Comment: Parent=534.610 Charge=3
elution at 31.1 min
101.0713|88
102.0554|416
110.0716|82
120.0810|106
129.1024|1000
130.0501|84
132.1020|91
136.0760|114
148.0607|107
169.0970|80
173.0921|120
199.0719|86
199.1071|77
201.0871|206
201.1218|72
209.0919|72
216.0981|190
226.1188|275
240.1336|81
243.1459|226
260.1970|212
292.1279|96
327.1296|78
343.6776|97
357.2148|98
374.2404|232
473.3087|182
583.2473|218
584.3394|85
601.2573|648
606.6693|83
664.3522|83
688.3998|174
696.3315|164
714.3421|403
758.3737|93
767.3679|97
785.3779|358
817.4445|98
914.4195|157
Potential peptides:
- EERADIAESQVNKL (0.99)
Molecular formula: C66H112N20O26
Observed mass: 1600.808 Da
Order taken from the database: E1-D5, S9-Q10
Assigned peaks:
y1	132.1020
y2	260.1970
y3	374.2404
y4	473.3087
y6	688.3998
y7	817.4445
b5	601.2573
b6	714.3421
b7	785.3779
b8	914.4195
y3-NH3	357.2148
y5-NH3	584.3394
b5-H2O	583.2473
b5-H2O^2+	292.1279
b6-H2O	696.3315
b7-H2O	767.3679
a1	102.0554
int. AE-CO	173.0921
int. AE	201.0871
int. SQ	216.0981
int. NK	243.1459
immonium Q	101.0713

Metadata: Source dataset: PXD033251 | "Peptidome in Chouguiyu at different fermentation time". Sample from Siniperca chuatsi. Conditions of this sample: material: fermented fish (Chouguiyu); treatment: spontaneous fermentation; time: 8 days fermentation; extract: peptide extract (0.01 M HCl, ethanol deproteinised). The peptides were measured without protease digestion. MS/MS on Q Exactive HF, fragmentation by HCD.